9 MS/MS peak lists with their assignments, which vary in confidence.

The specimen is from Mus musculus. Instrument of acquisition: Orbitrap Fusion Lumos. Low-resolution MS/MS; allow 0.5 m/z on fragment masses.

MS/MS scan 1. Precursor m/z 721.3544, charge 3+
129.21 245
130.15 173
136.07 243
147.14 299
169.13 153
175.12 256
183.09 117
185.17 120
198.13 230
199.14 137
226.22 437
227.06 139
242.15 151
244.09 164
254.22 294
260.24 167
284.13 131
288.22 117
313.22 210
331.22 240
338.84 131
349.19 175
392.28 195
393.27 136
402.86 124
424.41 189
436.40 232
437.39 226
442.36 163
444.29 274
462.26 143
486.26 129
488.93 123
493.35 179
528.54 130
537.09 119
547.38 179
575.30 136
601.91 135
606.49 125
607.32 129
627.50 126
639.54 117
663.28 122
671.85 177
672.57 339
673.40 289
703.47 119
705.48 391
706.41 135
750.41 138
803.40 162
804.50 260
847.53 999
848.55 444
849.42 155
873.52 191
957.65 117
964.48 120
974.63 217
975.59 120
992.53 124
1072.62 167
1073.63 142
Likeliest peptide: RPLS[+79.9663]GPDVSTPQPGSLTSGTK
Certainty: very likely
Fragment annotation: [(129.21, "a1"), (147.14, "y1"), (226.22, "a2"), (254.22, "b2"), (288.22, "y3-17"), (392.28, "y4"), (424.41, "y9^2+"), (436.40, "b4-98"), (493.35, "y5"), (537.09, "y11^2+ or b10-18^2+"), (606.49, "y6"), (705.48, "b7-98"), (706.41, "b7-98 13C"), (750.41, "y8"), (803.40, "b7"), (804.50, "b8-98"), (847.53, "y9"), (848.55, "y9 13C"), (992.53, "b10-98"), (1072.62, "y11"), (1073.63, "y11 13C")]

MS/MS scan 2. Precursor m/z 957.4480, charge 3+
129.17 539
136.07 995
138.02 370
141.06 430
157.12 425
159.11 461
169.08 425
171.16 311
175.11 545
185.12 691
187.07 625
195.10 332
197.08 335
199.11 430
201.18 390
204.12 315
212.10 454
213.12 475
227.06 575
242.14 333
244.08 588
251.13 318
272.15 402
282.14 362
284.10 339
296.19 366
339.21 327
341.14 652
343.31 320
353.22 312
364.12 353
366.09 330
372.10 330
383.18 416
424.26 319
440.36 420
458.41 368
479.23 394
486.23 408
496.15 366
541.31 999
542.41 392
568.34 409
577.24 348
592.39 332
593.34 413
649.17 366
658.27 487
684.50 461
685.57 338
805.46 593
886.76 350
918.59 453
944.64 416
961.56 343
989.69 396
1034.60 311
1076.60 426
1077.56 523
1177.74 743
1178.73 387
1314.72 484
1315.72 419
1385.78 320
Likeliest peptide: GEDSS[+79.9663]PENILTYVAHTSALTYPPATR
Certainty: likely
Alternative assignments: GEDSSPENILT[+79.9663]YVAHTSALTYPPATR (long shot); GEDS[+79.9663]SPENILTYVAHTSALTYPPATR (long shot)
The site of the modification is ambiguous.
Fragment annotation for the first candidate: [(136.07, "imm Y"), (157.12, "y1-18"), (159.11, "a2"), (169.08, "b2-18"), (175.11, "y1"), (187.07, "b2"), (284.10, "b3-18"), (541.31, "y5"), (542.41, "y5 13C"), (805.46, "y7"), (918.59, "y8"), (989.69, "y9"), (1076.60, "y10"), (1177.74, "y11"), (1178.73, "y11 13C"), (1314.72, "y12"), (1315.72, "y12 13C"), (1385.78, "y13")]

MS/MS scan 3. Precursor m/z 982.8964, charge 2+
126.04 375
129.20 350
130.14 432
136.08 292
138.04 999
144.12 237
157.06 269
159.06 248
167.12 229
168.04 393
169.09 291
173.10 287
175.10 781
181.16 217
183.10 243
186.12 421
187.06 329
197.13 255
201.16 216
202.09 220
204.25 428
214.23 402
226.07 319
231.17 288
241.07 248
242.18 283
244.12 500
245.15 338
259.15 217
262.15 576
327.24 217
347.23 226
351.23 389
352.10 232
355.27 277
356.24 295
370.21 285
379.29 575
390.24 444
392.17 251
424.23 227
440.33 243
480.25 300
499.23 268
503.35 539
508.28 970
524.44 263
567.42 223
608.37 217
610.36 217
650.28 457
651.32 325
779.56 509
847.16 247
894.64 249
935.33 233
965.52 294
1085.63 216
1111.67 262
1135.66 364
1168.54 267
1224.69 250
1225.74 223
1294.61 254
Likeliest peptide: VNS[+79.9663]SGESGGESDEFLQSR
Certainty: toss-up
Alternative assignments: VNSS[+79.9663]GESGGESDEFLQSR (long shot); VNSSGES[+79.9663]GGESDEFLQSR (long shot)
The site of the modification is ambiguous.
Fragment annotation for the first candidate: [(157.06, "y1-18"), (175.10, "y1"), (186.12, "a2"), (197.13, "b2-17"), (214.23, "b2"), (262.15, "y2"), (370.21, "b4-98"), (390.24, "y3"), (503.35, "y4"), (650.28, "y5"), (779.56, "y6"), (1224.69, "y11"), (1225.74, "y11 13C"), (1294.61, "y12-17")]

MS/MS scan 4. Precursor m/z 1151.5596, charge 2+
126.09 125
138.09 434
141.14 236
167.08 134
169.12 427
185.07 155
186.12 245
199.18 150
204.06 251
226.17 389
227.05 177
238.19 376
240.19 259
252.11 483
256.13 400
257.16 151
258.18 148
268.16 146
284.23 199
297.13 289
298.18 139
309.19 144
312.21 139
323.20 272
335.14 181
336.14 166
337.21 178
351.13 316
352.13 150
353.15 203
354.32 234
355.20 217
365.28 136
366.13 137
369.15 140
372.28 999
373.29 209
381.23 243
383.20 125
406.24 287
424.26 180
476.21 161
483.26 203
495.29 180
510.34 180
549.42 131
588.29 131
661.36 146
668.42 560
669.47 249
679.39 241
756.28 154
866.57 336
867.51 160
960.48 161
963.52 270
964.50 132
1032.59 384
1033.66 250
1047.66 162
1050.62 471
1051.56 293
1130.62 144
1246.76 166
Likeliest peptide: no confident match

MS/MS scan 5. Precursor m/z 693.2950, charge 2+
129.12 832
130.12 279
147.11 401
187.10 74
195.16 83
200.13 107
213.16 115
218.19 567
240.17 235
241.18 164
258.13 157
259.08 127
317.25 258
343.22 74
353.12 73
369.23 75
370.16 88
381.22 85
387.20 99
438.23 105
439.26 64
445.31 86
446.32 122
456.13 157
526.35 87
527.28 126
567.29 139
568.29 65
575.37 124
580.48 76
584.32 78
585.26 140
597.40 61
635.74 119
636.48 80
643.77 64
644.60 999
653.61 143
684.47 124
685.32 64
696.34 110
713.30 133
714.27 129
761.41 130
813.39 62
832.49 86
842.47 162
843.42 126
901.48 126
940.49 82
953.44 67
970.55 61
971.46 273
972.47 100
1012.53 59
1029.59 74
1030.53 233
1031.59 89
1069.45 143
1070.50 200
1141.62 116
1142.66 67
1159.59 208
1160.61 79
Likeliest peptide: EGASEEEINLS[+79.9663]K
Certainty: likely
Alternative assignments: EGAS[+79.9663]EEEINLSK (long shot)
The site of the modification is ambiguous.
Fragment annotation for the first candidate: [(129.12, "y1-18"), (147.11, "y1"), (187.10, "b2"), (240.17, "b3-18"), (258.13, "b3"), (317.25, "a4"), (343.22, "y6-98^2+"), (446.32, "a5"), (456.13, "b5-18"), (585.26, "b6-18"), (644.60, "parent-98^2+"), (684.47, "parent-18^2+"), (1030.53, "y9-98"), (1031.59, "y9-98 13C"), (1141.62, "b11-98"), (1142.66, "b11-98 13C")]

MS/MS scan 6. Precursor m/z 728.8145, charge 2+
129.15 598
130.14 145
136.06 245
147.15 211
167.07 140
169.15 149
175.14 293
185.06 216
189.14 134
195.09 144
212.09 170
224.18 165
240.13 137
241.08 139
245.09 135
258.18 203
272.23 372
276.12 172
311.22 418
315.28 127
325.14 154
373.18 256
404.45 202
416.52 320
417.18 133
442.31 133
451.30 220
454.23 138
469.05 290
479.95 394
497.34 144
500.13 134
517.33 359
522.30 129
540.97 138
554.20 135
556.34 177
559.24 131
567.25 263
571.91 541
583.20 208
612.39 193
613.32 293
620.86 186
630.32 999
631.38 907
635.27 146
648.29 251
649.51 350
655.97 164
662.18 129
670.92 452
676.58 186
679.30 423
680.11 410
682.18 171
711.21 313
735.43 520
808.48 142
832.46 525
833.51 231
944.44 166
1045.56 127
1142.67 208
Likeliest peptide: SEPSGS[+79.9663]PPAPAHSR
Certainty: very likely
Fragment annotation: [(175.14, "y1"), (189.14, "a2"), (245.09, "y2-17"), (373.18, "a4"), (479.95, "y10-98^2+"), (567.25, "y5"), (571.91, "y12-98^2+"), (620.86, "y12^2+"), (735.43, "y7"), (832.46, "y8"), (833.51, "y8 13C"), (1045.56, "y11-98"), (1142.67, "y12-98")]

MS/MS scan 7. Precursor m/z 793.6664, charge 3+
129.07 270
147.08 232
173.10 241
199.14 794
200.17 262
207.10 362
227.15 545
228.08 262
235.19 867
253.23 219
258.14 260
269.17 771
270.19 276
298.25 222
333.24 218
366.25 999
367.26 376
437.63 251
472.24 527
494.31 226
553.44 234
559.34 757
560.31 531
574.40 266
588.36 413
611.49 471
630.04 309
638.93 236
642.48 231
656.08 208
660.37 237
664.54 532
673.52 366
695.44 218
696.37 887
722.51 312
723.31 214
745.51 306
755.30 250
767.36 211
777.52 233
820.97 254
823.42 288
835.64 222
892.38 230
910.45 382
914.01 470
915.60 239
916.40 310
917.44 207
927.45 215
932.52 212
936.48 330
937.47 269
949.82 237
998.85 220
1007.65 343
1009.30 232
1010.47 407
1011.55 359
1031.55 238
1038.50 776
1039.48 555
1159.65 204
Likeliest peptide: RAEDSYTSQHTS[+79.9663]PESEGAPHL
Certainty: very likely
Alternative assignments: RAEDSYTSQHT[+79.9663]SPESEGAPHL (long shot)
The site of the modification is ambiguous.
Fragment annotation for the first candidate: [(129.07, "a1"), (269.17, "y2"), (366.25, "y3"), (472.24, "b4"), (494.31, "y5"), (559.34, "b5"), (588.36, "b10^2+"), (638.93, "b11^2+"), (673.52, "b12-98^2+"), (722.51, "b12^2+"), (823.42, "b7"), (835.64, "b14^2+"), (892.38, "b8-18"), (910.45, "b8"), (936.48, "y9"), (1007.65, "b18^2+"), (1038.50, "b9"), (1039.48, "b9 13C")]

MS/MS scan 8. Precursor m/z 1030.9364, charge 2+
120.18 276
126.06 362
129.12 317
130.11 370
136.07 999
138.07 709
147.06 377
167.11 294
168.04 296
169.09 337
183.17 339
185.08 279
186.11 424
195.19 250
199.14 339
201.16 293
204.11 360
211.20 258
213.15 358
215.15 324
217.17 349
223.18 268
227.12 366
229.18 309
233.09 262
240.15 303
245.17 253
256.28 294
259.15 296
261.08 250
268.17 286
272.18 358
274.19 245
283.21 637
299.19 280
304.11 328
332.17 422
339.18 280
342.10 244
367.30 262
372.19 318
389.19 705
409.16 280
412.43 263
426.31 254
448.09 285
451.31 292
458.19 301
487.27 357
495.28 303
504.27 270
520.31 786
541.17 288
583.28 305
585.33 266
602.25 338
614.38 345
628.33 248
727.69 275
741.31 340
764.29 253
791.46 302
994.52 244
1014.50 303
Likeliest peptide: unidentified

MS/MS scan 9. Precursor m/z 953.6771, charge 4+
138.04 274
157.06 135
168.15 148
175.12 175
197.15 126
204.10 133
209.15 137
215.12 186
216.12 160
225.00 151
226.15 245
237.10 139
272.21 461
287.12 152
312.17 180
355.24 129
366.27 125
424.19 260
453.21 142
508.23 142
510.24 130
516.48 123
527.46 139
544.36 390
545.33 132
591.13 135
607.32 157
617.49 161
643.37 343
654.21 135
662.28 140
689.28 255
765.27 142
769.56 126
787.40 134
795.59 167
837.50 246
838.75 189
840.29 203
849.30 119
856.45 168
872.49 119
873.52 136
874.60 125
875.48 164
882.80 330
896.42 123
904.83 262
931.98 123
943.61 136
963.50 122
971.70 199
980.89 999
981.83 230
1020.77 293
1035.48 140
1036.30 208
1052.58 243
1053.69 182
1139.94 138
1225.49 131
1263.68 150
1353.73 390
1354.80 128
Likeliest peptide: unknown